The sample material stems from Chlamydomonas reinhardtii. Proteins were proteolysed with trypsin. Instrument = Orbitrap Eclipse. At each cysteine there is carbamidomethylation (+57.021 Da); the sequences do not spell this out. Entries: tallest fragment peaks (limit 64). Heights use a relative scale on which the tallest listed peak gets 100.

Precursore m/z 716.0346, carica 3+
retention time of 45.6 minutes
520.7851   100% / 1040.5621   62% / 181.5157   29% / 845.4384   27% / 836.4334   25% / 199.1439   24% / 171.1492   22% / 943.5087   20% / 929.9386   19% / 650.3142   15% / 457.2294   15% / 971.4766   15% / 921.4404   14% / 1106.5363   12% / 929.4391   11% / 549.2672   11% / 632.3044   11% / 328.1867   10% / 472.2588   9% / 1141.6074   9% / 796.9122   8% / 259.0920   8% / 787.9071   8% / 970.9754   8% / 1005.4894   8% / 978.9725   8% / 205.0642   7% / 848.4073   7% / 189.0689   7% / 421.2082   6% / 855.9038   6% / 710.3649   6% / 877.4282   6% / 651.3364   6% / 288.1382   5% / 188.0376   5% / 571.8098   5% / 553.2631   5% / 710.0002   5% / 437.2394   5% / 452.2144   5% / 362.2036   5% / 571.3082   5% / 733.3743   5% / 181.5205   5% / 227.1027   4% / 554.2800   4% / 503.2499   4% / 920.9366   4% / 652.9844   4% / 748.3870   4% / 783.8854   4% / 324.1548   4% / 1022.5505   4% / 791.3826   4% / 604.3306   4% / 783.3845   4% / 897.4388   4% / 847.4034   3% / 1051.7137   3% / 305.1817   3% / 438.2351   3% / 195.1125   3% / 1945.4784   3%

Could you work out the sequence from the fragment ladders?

Precursor (3+) at m/z 716.0346: neutral mass 2145.082 Da.

y ions in order from the C-terminus, measured from water plus a proton (19.018):
y 305.1817: +286.1639 = a stretch that the mass alone does not identify
y 362.2036: +57.0219 = G
y 604.3306: +242.1270 = a gap (could be E + L/I, or K + N, in either order)
y 733.3743: +129.0437 = E
y 943.5087: +210.1344 = a gap (could be L/I + P, in either order)
y 1040.5621: +97.0534 = P
y 1141.6074: +101.0453 = T
Final y -> MH+: 1004.48 = a stretch that the mass alone does not identify

b ladder from the N-terminus, baseline proton = 1.007:
b2 199.1439: +198.1366 = perhaps V + V
b3 328.1867: +129.0428 = E
b4 457.2294: +129.0427 = E
b5 554.2800: +97.0506 = P
b6 651.3364: +97.0564 = P
b7 748.3870: +97.0506 = P
b8 877.4282: +129.0412 = E
b9 1005.4894: +128.0612 = Q
b10 1106.5363: +101.0469 = T

Sequence with mass gaps: <gap 198.1366>EEPPPEQTP<gap 210.1344>E<gap 242.1270>G<gap 286.1639>.

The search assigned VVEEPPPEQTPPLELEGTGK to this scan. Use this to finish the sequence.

The gap of 198.1366 is VV, calculated 198.137.
The gap of 210.1344 is PL, calculated 210.137.
The gap of 242.1270 is LE, calculated 242.127.
The gap of 286.1639 is TGK, calculated 286.164.
The peptide's calculated mass is 2145.084 Da.

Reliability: secure
Explained peaks:
520.7851	y10 2+
1040.5621	y10
845.4384	y16 2+
836.4334	y16-H2O 2+
199.1439	b2
171.1492	a2
943.5087	y9
650.3142	internal PPPEQT
457.2294	b4
1106.5363	b10
549.2672	internal PPPEQ
328.1867	b3
472.2588	y9 2+
1141.6074	y11
796.9122	y15 2+
259.0920	internal EE
787.9071	y15-H2O 2+
1005.4894	b9
421.2082	internal EPPP
710.3649	precursor-NH3 3+
877.4282	b8
651.3364	b6
571.8098	y11 2+ M+1
553.2631	internal PPEQT
437.2394	internal PPLE
452.2144	internal PPEQ
362.2036	y4
571.3082	y11 2+
733.3743	y7
227.1027	internal EP
554.2800	b5
748.3870	b7
324.1548	internal EPP
1022.5505	y10-H2O
604.3306	y6
305.1817	y3
195.1125	internal PP